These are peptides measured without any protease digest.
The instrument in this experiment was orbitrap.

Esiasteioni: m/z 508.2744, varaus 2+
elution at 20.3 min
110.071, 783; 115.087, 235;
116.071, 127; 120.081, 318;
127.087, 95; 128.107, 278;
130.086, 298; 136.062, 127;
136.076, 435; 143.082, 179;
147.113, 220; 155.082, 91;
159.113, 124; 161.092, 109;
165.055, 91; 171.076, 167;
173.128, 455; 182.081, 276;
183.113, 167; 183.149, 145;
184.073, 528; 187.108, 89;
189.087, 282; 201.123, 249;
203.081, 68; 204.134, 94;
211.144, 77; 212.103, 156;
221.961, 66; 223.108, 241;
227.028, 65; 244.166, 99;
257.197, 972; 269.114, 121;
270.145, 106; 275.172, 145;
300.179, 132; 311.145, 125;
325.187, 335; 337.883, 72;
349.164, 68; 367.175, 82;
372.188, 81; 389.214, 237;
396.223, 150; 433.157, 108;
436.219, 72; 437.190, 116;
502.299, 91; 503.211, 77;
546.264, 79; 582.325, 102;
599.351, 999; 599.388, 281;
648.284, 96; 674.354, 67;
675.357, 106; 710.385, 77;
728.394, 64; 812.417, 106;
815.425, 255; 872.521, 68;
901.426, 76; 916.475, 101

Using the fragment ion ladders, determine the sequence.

The 2+ precursor at m/z 508.2744 corresponds to a neutral mass of 1014.534 Da.

Series: y; read from: C-terminus; start: water plus a proton (19.018):
y1 147.113: +128.095 = K
y2 204.134: +57.021 = G
y3 275.172: +71.038 = A
y4 389.214: +114.042 = N
y5 502.299: +113.085 = L/I
y6 599.351: +97.052 = P
y7 728.394: +129.043 = E
y8 815.425: +87.031 = S
y9 916.475: +101.050 = T
The last y ion falls 99.07 short of MH+, which corresponds to V

b series (read from the N-terminus; start 1.007, a proton):
b2 201.123: +200.116 = maybe L/I + S, or T + V; order not shown
b 812.417: +611.294 = unidentified residues
Going from the last b ion to the whole peptide (MH+ minus water): 185.11 = maybe G + K; order not shown

The peptide that matches is VTSEPLNAGK, with a calculated mass of 1014.535 Da. These steps cannot tell L from I.

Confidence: firm, 99%
Assigned peaks:
- 130.09: y1-NH3
- 147.11: y1
- 173.13: a2
- 183.11: b2-H2O
- 187.11: y2-NH3
- 201.12: b2
- 204.13: y2
- 270.15: b3-H2O
- 275.17: y3
- 300.18: y6²⁺
- 325.19: int PLN
- 372.19: y4-NH3
- 389.21: y4
- 396.22: int PLNA
- 502.30: y5
- 582.33: y6-NH3
- 599.35: y6
- 710.39: y7-H2O
- 728.39: y7
- 812.42: b8
- 815.43: y8
- 916.48: y9